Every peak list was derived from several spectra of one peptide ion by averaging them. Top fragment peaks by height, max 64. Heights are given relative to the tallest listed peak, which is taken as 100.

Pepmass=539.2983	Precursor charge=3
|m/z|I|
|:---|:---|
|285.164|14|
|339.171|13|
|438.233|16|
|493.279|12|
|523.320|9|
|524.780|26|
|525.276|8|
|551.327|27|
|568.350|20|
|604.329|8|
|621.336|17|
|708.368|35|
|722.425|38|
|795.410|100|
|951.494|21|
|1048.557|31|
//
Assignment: IANGLVPGVSSQAFQK - 90%
Mods: none
Intensity explained: 88%
Bonds covered: 7 of 15
Order not fixed by the main ion series: I1-V6, A13-K16
Assignments: [(493.279, "y4"), (621.336, "y5 +Q"), (708.368, "y6 +S"), (795.410, "y7 +S"), (951.494, "y9 +GV"), (1048.557, "y10 +P"), (524.780, "y10²⁺"), (568.350, "b6"), (722.425, "b8 +PG"), (339.171, "b4-NH3"), (551.327, "b6-NH3"), (525.276, "y10²⁺ M+1")]

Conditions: The sample originates from Zea mays. The fragmentation method was CID.